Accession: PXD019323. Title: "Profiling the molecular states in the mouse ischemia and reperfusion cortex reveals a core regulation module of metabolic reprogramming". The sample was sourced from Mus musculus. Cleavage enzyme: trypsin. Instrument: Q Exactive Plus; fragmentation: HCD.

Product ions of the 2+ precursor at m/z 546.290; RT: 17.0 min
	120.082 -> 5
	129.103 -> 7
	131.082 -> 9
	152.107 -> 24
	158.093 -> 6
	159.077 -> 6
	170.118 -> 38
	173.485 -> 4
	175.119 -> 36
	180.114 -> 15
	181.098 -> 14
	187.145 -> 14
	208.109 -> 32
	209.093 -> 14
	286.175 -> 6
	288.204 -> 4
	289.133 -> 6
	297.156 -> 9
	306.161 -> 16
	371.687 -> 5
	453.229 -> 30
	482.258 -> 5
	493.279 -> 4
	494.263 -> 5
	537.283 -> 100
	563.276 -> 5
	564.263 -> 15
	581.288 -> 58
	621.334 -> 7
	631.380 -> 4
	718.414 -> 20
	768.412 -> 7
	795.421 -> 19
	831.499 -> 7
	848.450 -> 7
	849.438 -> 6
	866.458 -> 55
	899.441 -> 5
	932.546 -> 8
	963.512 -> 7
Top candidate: QPAK[hydroxyisobutyryl]QFMR, probability 90%
Modified residues: hydroxyisobutyrylation on K4; Bonds covered: 7 of 7; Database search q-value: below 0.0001; Neutral mass: 1090.565 Da; Order not fixed by the main ion series: none
What each peak is: 175.119 y1, 306.161 y2, 453.229 y3, 581.288 y4, 795.421 y5, 866.458 y6, 963.512 y7, 482.258 y7²⁺, 297.156 b3, 158.093 y1-NH3, 289.133 y2-NH3, 563.276 y4-H2O, 564.263 y4-NH3, 849.438 y6-NH3, 208.109 b2-H2O, 209.093 b2-NH3, 493.279 b4-H2O, 494.263 b4-NH3, 621.334 b5-H2O, 768.412 b6-H2O, 899.441 b7-H2O, 537.283 p-H2O²⁺, 286.175 int(AK[hydroxyisobutyryl]), 120.082 immonium F